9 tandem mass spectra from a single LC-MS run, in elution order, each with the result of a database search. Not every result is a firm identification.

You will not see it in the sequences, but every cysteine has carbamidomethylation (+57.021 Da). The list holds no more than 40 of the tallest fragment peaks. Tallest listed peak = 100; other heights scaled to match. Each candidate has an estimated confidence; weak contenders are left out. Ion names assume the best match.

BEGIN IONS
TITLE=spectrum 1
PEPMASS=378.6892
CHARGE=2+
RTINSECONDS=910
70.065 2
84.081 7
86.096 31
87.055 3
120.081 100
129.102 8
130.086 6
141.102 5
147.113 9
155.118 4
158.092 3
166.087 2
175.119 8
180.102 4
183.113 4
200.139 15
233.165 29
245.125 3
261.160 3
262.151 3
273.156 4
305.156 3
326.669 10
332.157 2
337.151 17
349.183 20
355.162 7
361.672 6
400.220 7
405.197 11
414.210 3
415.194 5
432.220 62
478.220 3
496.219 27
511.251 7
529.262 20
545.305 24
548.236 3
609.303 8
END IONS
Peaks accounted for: nothing assigned
Rank 1: not identified
Neutral mass: 755.364 Da

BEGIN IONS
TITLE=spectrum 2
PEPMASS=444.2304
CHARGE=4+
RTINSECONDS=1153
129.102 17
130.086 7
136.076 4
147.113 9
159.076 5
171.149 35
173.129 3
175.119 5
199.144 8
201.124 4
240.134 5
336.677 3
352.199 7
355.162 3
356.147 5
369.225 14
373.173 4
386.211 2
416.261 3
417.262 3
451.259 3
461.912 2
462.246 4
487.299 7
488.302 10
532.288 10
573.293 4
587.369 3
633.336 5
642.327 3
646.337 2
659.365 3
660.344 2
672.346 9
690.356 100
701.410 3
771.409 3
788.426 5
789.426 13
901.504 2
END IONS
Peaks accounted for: nothing assigned
Rank 1: unidentified
Neutral mass: 1772.892 Da

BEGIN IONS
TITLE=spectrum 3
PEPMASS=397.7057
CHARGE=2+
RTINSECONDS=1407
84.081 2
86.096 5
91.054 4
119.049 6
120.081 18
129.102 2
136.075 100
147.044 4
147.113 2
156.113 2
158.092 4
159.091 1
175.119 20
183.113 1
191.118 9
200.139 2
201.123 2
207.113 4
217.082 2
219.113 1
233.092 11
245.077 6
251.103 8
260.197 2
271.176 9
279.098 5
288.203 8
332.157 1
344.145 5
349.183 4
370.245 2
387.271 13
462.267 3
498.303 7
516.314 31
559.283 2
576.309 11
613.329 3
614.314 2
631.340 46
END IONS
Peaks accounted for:
y(1): 147.113
y(5): 516.314
y(6): 631.340
b(2): 279.098
y(1)-H2O: 129.102
y(5)-H2O: 498.303
y(6)-H2O: 613.329
y(6)-NH3: 614.314
a(2): 251.103
Imm-K-NH3: 84.081
Imm-Y: 136.075
Rank 1: YDGSKPK
Confidence: very low
Neutral mass: 793.397 Da

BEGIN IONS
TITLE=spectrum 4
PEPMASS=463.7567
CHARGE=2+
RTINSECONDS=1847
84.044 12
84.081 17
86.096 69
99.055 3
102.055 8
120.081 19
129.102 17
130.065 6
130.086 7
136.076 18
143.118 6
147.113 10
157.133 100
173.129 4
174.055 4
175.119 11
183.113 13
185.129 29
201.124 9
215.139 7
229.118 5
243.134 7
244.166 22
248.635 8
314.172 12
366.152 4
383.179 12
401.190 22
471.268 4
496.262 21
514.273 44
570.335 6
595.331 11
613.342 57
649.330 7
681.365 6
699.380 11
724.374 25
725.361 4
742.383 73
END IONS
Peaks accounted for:
y(1): 175.119
y(4): 514.273
y(6): 742.383
b(2): 185.129
y(4)-H2O: 496.262
y(6)-H2O: 724.374
y(6)-NH3: 725.361
a(2): 157.133
internal LD-CO: 201.124
internal LD: 229.118
Imm-Q-NH3: 84.044
Imm-L/I: 86.096
Rank 1: LALDPQNR
Confidence: very low
Neutral mass: 925.499 Da

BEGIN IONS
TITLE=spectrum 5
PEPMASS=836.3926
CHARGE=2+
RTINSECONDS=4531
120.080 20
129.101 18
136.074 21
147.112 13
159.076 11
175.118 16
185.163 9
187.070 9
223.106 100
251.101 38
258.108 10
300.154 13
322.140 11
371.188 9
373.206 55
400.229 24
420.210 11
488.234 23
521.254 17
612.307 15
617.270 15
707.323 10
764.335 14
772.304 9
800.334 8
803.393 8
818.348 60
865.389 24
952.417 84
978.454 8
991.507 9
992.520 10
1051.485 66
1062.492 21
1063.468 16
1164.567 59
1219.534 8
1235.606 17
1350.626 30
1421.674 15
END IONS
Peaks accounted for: nothing assigned
Rank 1: unknown
Neutral mass: 1670.771 Da

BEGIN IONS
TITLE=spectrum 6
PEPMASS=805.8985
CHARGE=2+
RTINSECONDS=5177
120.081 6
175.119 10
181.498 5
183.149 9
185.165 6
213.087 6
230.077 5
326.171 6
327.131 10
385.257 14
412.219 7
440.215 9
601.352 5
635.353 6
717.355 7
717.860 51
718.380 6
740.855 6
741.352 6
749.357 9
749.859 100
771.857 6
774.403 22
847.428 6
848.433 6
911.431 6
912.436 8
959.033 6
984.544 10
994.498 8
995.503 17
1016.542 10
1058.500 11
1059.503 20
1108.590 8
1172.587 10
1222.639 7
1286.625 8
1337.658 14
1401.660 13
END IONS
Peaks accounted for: nothing assigned
Rank 1: no peptide assigned
Neutral mass: 1609.782 Da

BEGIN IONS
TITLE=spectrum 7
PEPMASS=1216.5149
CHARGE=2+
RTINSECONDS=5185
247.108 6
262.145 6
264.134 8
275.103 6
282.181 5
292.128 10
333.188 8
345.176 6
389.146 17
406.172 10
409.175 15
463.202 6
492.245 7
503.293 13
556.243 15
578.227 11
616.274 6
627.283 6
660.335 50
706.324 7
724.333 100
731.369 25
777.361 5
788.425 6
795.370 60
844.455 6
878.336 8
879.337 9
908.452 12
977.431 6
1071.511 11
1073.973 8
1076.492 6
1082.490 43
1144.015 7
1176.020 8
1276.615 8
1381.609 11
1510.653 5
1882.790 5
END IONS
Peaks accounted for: nothing assigned
Rank 1: no confident match
Neutral mass: 2431.015 Da

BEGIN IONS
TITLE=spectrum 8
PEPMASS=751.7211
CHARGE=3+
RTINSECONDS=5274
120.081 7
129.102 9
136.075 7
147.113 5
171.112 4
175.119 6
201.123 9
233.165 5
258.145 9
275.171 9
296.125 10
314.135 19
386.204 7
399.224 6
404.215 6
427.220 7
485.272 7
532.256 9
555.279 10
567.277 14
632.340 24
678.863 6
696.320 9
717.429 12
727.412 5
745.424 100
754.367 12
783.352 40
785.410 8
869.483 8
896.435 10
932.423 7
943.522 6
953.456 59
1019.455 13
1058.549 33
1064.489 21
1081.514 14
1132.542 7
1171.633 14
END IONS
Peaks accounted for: nothing assigned
Rank 1: unknown
Neutral mass: 2252.141 Da
Several fragments fit a peptide of similar m/z: KGVEAFIPTDLQGLSEYEQK (3+), giving y(1) 147.113, y(2) 275.171, y(3) 404.215, b(5) 485.272, y(4) 567.277, b(6) 632.340, y(5) 696.320, b(7) 745.424, y(6) 783.352, y(7) 896.435, b(9) 943.522, y(8) 953.456, b(10) 1058.549, y(9) 1081.514, b(11) 1171.633

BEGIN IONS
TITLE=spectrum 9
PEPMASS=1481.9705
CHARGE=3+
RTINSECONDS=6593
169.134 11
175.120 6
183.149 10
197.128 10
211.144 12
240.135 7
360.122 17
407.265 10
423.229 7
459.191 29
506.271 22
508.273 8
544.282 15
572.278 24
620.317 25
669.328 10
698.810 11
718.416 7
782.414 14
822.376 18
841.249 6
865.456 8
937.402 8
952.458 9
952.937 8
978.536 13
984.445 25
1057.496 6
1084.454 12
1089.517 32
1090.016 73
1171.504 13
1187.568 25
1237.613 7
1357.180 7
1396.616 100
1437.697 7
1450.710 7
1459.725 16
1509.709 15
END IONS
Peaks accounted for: nothing assigned
Rank 1: unidentified
Neutral mass: 4442.890 Da

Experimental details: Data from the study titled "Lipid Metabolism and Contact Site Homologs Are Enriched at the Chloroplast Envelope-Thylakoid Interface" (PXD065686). Sample: Lathyrus oleraceus. Conditions of this sample: material: chloroplast membrane fraction; extract: sucrose gradient membrane fraction, in-gel tryptic digest. Proteolysis was carried out with trypsin. Analysis was carried out on Orbitrap Eclipse.